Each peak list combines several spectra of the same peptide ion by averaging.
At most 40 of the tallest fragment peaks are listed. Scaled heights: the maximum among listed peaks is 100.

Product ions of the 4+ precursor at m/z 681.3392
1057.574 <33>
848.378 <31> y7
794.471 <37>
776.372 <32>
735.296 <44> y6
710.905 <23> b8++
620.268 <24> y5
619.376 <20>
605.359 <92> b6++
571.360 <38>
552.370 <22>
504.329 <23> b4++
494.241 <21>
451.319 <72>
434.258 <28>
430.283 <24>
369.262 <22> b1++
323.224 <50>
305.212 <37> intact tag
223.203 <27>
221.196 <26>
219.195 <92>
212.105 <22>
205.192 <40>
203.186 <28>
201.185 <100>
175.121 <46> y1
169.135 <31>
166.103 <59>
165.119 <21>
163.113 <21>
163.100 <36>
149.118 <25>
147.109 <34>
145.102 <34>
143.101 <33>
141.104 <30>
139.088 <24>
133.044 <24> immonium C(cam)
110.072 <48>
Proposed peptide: [+304.2054]-K[+304.2054]AAQSDPNC[+57.0215]FFIDDENSR
Certainty: probable
Cleavages seen: 8 of 17 | Protein match: D-serine dehydratase (dsdA, P00926) | Protein's organism: Escherichia coli

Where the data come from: This one is from Escherichia coli. Fragmentation was carried out by HCD.